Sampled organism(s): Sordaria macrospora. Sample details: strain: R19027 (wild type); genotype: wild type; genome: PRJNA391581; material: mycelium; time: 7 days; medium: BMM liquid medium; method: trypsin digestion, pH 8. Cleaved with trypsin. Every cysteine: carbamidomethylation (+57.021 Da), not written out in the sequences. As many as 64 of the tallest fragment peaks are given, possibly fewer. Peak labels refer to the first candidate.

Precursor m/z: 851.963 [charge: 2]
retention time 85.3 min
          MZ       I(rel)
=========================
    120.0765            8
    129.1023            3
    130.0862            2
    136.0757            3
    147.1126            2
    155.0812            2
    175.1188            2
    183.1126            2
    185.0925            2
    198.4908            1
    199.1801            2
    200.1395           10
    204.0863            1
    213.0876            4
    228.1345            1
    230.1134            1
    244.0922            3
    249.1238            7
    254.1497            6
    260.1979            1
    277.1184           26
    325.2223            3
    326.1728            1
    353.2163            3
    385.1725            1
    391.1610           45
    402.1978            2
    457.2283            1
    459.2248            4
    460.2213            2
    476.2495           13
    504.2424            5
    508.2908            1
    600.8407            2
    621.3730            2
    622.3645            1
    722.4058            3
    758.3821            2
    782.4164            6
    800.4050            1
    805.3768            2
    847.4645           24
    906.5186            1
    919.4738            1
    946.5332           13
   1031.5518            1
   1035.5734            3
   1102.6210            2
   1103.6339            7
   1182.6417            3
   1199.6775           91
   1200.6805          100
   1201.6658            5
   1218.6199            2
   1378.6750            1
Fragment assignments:
m/z 1200.6805: y11 13C
m/z 1199.6775: y11
m/z 391.1610: b3
m/z 277.1184: b2
m/z 847.4645: y7
m/z 946.5332: y8
m/z 476.2495: a4
m/z 200.1395: internal NI-CO
m/z 249.1238: a2
m/z 254.1497: internal PGV
m/z 504.2424: b4
m/z 353.2163: internal PGVV
m/z 1182.6417: y11-NH3
m/z 244.0922: internal EN
m/z 155.0812: internal PG
m/z 175.1188: y1
m/z 621.3730: y5
m/z 1102.6210: y10
m/z 228.1345: internal NI
m/z 326.1728: internal VPE
m/z 508.2908: y4
Proposed peptides: {"FENIPGVVPELSFVR": "near certain"}
Elemental formula: C80H123N19O22
Share of listed intensity explained: 81%
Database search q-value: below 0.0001
Neutral mass: 1701.911 Da
Order not fixed by the main ion series: F1-E2, G6-V7, P9-E10, S12-V14